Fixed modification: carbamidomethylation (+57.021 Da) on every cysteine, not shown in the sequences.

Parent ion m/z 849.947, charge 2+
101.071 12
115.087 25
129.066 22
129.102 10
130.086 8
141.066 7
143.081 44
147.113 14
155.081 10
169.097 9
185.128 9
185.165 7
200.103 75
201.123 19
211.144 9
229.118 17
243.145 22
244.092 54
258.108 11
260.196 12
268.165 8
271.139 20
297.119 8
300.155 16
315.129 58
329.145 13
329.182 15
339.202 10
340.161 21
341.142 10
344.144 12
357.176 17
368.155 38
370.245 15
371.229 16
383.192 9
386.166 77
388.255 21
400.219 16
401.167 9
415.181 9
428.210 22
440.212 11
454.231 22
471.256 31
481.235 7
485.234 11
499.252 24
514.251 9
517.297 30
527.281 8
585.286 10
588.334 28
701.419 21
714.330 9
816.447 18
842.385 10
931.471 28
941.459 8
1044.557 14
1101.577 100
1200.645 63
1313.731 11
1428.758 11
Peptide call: AAGADIVGLDDLAEQIK (confident)
PTMs: none | Calculated monoisotopic mass: 1697.8836 Da | Share of listed intensity explained: 80% | Backbone bonds with an ion: 15 of 16 | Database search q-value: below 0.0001 | Source protein: Large ribosomal subunit protein uL1 (rplA, Q7WRE2) | Taxon: Bordetella bronchiseptica | Stretches of unproven order: none
Ions assigned:
mz,ion
101.07,imm. Q
115.09,a2
129.07,internal AG
129.10,y1-H2O
130.09,y1-NH3
143.08,b2
147.11,y1
185.13,internal LA
200.10,b3
201.12,internal DI-CO
229.12,internal DI
243.15,a4
244.09,internal GAD
258.11,internal EQ
260.20,y2
271.14,b4
300.16,internal ADI
315.13,internal AGAD
329.15,internal AEQ
344.14,internal LDD
357.18,internal GADI
368.16,b5-H2O
370.25,y3-H2O
371.23,y3-NH3
386.17,b5
388.26,y3
401.17,internal GLDD
415.18,internal DDLA
471.26,a6
481.24,b6-H2O
499.25,b6
517.30,y4
588.33,y5
701.42,y6
816.45,y7
931.47,y8
1044.56,y9
1101.58,y10
1200.65,y11
1313.73,y12
1428.76,y13

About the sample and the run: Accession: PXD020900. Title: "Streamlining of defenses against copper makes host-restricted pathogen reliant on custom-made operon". Biological source: Bordetella bronchiseptica. Recorded for this sample: material: cells; medium: Stainer-Scholte medium. For digestion, trypsin was used. Measured on Q Exactive.